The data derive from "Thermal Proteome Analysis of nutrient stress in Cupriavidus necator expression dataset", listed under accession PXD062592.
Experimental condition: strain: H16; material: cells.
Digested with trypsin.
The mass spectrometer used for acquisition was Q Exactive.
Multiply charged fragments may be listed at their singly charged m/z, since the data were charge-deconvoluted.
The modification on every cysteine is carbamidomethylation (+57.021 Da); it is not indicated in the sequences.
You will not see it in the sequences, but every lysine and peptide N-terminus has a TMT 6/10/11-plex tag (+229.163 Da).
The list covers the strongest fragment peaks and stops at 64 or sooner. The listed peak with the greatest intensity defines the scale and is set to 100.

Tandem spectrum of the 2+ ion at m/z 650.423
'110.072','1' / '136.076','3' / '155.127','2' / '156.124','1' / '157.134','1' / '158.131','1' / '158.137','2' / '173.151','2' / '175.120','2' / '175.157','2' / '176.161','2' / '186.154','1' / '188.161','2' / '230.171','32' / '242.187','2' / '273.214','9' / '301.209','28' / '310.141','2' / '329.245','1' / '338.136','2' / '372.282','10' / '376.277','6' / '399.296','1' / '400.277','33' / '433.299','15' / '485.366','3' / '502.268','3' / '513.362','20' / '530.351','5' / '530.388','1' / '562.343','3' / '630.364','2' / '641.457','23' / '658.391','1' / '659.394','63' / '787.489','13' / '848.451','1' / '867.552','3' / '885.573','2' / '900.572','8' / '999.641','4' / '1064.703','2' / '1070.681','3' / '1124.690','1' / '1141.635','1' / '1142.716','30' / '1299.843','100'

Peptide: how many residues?
Number of residues: 9.

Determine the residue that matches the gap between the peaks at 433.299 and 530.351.
Between the peaks lies a gap of 97.052, matching proline (P), for which the residue mass is 97.053.

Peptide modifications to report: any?
The answer is no.

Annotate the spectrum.
230.171: cleaved tag, 273.214: a1, 301.209: b1, 372.282: a2, 376.277: y1, 400.277: b2, 433.299: y2, 485.366: a3, 513.362: b3, 530.351: y3, 787.489: y6, 867.552: b7, 900.572: y7, 999.641: y8, 1299.843: precursor

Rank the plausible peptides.
AVIVSAPGK
Chance of being right: 99%

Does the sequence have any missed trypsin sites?
No missed cleavages.

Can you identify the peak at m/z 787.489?
The peak at m/z 787.489 is assigned to y6, which represents the last 6 residues (VSAPGK), charge 1+.